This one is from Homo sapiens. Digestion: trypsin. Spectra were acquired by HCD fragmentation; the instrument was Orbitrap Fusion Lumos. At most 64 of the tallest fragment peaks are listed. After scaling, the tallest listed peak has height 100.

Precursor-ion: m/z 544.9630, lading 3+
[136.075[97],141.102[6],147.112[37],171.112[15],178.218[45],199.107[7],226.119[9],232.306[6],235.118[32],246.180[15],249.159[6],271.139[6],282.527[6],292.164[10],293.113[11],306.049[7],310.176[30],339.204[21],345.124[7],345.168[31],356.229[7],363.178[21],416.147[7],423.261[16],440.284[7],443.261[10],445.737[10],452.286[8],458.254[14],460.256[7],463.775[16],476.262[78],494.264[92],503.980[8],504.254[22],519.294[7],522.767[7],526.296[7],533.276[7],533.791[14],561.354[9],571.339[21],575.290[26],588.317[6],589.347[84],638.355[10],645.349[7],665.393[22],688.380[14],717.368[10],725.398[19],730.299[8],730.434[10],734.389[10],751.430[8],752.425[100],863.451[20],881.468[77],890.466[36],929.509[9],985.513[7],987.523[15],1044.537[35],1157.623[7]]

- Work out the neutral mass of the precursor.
  The neutral mass is 1631.867 Da, from (m/z − 1.00728) × 3.

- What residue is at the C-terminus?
  K = lysine.

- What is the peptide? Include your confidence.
  HPQLLYESK(gg)LYK (0.99)

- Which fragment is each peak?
  y1 147.112 | y2 310.176 | y3 423.261 | y4 665.393 | y5 752.425 | y7 1044.537 | y7^2 522.767 | y8 1157.623 | b2 235.118 | b3 363.178 | b4 476.262 | b5 589.347 | y2-H2O 292.164 | b3-H2O 345.168 | b4-H2O 458.254 | b5-H2O 571.339 | b6-H2O 734.389 | b7-H2O 863.451 | a5 561.354 | internal PQ 226.119 | internal YE 293.113 | internal PQL 339.204 | internal K(gg)L 356.229 | internal SK(gg)L 443.261 | internal PQLL 452.286 | internal K(gg)LY 519.294 | imm(Y) 136.075

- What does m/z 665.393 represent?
  The peak at m/z 665.393 is the ion y4, which here means the last 4 residues (KLYK), charge 1+.

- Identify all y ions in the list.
  y1, y2, y3, y4, y5, y7 and y8.